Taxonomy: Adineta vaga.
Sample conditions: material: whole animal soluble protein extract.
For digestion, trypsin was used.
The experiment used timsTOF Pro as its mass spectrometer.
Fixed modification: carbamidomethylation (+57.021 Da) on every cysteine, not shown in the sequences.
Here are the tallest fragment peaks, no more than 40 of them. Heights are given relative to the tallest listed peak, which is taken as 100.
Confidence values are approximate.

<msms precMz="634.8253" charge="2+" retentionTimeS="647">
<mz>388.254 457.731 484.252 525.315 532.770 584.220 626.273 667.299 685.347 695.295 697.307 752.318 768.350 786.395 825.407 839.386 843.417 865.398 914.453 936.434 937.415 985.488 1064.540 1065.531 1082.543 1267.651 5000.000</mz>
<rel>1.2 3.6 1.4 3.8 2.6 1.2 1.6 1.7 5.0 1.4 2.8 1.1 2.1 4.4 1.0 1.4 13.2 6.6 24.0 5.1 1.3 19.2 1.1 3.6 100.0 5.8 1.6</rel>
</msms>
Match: SVPAAGTCHGLAK
Probability: 0.99
Elemental formula: C53H89N17O17S
Theoretical neutral mass: 1267.6343 Da
Share of listed intensity explained: 82%
Bond coverage: 8 of 12
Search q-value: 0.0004
Peak annotations: 388.254: y4, 457.731: y9^2+, 525.315: y5, 532.770: y11-18^2+, 685.347: y6, 786.395: y7, 825.407: y8-18, 843.417: y8, 914.453: y9, 985.488: y10, 1064.540: y11-18, 1082.543: y11